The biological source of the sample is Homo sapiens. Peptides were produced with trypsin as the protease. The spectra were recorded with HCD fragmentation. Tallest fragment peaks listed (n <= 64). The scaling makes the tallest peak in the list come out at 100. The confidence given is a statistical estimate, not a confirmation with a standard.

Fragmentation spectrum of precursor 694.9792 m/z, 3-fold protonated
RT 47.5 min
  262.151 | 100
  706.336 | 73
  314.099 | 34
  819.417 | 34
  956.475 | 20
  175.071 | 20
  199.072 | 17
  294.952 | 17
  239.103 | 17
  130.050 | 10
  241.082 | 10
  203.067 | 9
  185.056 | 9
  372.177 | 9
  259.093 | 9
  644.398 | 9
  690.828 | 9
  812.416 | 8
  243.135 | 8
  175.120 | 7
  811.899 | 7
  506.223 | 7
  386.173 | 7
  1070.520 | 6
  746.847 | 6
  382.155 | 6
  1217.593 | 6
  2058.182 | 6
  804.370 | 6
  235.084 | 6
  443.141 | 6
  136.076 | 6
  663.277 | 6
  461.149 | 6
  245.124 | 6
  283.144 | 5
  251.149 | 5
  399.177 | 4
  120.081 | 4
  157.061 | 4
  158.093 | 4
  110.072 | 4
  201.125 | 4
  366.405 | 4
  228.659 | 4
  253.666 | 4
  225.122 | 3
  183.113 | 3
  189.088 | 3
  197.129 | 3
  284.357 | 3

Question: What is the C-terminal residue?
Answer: That is arginine (R).

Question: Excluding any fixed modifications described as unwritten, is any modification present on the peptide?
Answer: No, none.

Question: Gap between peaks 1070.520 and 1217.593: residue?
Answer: Delta = 147.073; match: phenylalanine (F) (residue mass 147.068).

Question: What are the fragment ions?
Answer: y1 +R at 175.120, y2 +S at 262.151, y4 +ED at 506.223, y6 +SI at 706.336, y7 +I at 819.417, y8 +H at 956.475, y9 +N at 1070.520, y10 +F at 1217.593, y11++ +Y at 690.828, y13++ +LE at 811.899, b2 +DS at 203.067, b4 +EE at 461.149, y1-NH3 at 158.093, y2-NH3 at 245.124, y12-NH3++ at 746.847, b2-H2O at 185.056, b3-H2O at 314.099, b4-H2O at 443.141, a2 at 175.071, int(IS-H2O) at 183.113, int(IS) at 201.125, int(EL-H2O) at 225.122, int(EE-H2O) at 241.082, int(EL) at 243.135, int(HI) at 251.149, int(EE) at 259.093, int(EEL) at 372.177, int(FNH) at 399.177, imm(H) at 110.072, imm(F) at 120.081, imm(Y) at 136.076

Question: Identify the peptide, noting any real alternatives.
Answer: DSEELEYFNHISIEDSR
Probability correct: 99%

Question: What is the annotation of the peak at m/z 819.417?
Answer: At m/z 819.417 the ion is y7, which denotes the last 7 residues (ISIEDSR), charge 1+.

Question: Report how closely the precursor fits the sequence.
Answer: By calculation the m/z is 694.9799, which means an error of -1.0 ppm.

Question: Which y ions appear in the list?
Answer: y1, y2, y4, y6, y7, y8, y9, y10, y11 and y13.